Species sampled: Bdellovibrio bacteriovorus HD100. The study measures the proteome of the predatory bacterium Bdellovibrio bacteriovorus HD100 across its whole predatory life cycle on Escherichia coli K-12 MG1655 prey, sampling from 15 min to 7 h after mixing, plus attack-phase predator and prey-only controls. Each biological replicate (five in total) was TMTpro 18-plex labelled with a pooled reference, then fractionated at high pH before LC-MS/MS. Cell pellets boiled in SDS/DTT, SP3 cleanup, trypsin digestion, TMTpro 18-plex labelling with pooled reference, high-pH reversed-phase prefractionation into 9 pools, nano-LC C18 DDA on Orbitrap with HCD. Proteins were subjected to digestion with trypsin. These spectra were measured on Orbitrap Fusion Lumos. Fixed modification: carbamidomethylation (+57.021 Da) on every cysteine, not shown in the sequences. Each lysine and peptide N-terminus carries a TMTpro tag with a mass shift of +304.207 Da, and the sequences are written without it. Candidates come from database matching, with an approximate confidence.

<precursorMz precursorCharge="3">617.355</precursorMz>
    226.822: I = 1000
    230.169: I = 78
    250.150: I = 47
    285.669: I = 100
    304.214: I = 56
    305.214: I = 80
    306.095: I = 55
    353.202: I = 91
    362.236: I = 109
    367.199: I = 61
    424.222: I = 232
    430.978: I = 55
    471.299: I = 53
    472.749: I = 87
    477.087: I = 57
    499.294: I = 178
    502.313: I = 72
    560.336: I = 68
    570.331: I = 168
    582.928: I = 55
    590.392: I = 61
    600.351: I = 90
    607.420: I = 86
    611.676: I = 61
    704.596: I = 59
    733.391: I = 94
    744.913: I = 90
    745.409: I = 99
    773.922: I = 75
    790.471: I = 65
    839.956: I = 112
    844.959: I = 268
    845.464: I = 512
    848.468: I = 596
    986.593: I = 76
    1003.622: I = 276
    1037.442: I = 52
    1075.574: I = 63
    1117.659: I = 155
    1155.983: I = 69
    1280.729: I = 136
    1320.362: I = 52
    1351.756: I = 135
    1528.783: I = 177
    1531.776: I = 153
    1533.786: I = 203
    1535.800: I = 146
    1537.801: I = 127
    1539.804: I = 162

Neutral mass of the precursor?
Take the m/z, subtract 1.00728, multiply what remains by 3, and you get 1849.043 Da.

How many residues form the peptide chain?
11 residues in total.

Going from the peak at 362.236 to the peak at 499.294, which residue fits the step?
The gap equals 137.058 and corresponds to histidine (H), which has a residue mass of 137.059.

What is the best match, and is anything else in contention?
GHAYNPVAEKR
Confidence in the match: 0.99

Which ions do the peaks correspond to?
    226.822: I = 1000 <?>
    230.169: I = 78 <?>
    250.150: I = 47 <b(2)++>
    285.669: I = 100 <b(3)++>
    304.214: I = 56 <y(2)++>
    305.214: I = 80 <tag ion>
    306.095: I = 55 <?>
    353.202: I = 91 <?>
    362.236: I = 109 <b(1)>
    367.199: I = 61 <b(4)++>
    424.222: I = 232 <b(5)++>
    430.978: I = 55 <?>
    471.299: I = 53 <a(2)>
    472.749: I = 87 <b(6)++>
    477.087: I = 57 <?>
    499.294: I = 178 <b(2)>
    502.313: I = 72 <y(6)++>
    560.336: I = 68 <?>
    570.331: I = 168 <b(3)>
    582.928: I = 55 <?>
    590.392: I = 61 <y(2)-NH3>
    600.351: I = 90 <?>
    607.420: I = 86 <y(2)>
    611.676: I = 61 <parent-NH3+++>
    704.596: I = 59 <?>
    733.391: I = 94 <b(4)>
    744.913: I = 90 <y(10)++>
    745.409: I = 99 <y(10)++ isotope>
    773.922: I = 75 <?>
    790.471: I = 65 <y(4)-NH3>
    839.956: I = 112 <?>
    844.959: I = 268 <?>
    845.464: I = 512 <?>
    848.468: I = 596 <?>
    986.593: I = 76 <y(6)-NH3>
    1003.622: I = 276 <y(6)>
    1037.442: I = 52 <?>
    1075.574: I = 63 <?>
    1117.659: I = 155 <y(7)>
    1155.983: I = 69 <?>
    1280.729: I = 136 <y(8)>
    1320.362: I = 52 <?>
    1351.756: I = 135 <y(9)>
    1528.783: I = 177 <?>
    1531.776: I = 153 <?>
    1533.786: I = 203 <?>
    1535.800: I = 146 <?>
    1537.801: I = 127 <?>
    1539.804: I = 162 <?>

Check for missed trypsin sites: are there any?
Missed sites: 1, after K10.